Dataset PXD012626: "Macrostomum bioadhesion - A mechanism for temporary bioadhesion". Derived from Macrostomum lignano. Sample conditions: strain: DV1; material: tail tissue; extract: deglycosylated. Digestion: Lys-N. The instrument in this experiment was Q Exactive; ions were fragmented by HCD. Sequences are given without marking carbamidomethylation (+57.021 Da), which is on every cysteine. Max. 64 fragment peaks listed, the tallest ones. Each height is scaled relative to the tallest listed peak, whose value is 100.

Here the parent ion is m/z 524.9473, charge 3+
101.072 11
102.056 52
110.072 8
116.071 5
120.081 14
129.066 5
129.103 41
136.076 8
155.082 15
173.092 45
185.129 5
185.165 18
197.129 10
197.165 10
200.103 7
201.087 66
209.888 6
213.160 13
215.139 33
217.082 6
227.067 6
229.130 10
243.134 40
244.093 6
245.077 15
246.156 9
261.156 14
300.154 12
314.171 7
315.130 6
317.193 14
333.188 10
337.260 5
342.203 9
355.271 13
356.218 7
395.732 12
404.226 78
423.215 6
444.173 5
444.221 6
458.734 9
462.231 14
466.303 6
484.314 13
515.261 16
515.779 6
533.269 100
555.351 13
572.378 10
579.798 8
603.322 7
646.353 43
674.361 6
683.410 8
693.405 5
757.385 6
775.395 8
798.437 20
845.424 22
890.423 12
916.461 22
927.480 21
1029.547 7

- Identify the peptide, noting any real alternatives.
  1. KLLEAQDELESARA 99%

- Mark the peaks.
  533.269 y5 | 404.226 y4 | 102.056 imm(E) | 646.353 y6 | 927.480 b8 | 798.437 b7 | 515.261 y5-H2O | 317.193 y3 | 484.314 b4 | 555.351 b5 | 355.271 b3 | 890.423 y8 | 101.072 imm(Q) | 229.130 y2-NH3 | 246.156 y2 | 683.410 b6 | 775.395 y7 | 356.218 int LLE | 314.171 int LEA | 444.221 int ESAR | 466.303 b4-H2O | 757.385 y7-H2O | 315.130 int AQD | 444.173 int EAQD | 337.260 b3-H2O